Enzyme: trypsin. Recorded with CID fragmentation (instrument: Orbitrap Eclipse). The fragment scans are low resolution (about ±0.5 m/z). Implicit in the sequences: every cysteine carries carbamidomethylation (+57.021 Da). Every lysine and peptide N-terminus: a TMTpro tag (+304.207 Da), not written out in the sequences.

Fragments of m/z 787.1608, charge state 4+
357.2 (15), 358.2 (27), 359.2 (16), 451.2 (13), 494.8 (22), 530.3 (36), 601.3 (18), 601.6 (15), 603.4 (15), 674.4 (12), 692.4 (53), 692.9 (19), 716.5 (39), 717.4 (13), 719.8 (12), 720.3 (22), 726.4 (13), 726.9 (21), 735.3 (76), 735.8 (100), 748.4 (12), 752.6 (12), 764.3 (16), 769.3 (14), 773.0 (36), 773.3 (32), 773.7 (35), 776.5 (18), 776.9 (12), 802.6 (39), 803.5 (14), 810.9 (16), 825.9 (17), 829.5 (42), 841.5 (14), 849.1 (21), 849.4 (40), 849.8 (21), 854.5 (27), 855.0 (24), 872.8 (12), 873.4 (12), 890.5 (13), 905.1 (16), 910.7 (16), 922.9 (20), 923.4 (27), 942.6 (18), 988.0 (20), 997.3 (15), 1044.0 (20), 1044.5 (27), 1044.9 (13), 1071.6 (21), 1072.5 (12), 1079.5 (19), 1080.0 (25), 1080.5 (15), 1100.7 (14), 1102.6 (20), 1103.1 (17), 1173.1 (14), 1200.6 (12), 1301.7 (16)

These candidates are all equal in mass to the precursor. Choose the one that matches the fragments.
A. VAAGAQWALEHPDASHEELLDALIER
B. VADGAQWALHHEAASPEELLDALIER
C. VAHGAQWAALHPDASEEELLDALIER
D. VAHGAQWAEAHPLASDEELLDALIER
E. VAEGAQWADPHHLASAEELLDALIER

The peptide is VAAGAQWALEHPDASHEELLDALIER (A).

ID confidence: confident
Peaks accounted for: y4+ = 530.3, y5+ = 601.3, y6+ = 716.5, y7+ = 829.5, y8+ = 942.6, y9+ = 1071.6, y10+ = 1200.6, y13++ = 748.4, y15++ = 854.5, y16++ = 923.4, y18++ = 1044.5, y19++ = 1080.0, b4+ = 603.4, b5+ = 674.4, b6+ = 802.6, b10+ = 1301.7, b13++ = 825.9, b15++ = 905.1, b17+++ = 692.4, b18++ = 1102.6, b18+++ = 735.8, b19+++ = 773.3, b21+++ = 849.4, b23+++ = 910.7, y19+++ or b11++ = 720.3, y6+ isotope = 717.4, b6+ isotope = 803.5, y9+ isotope = 1072.5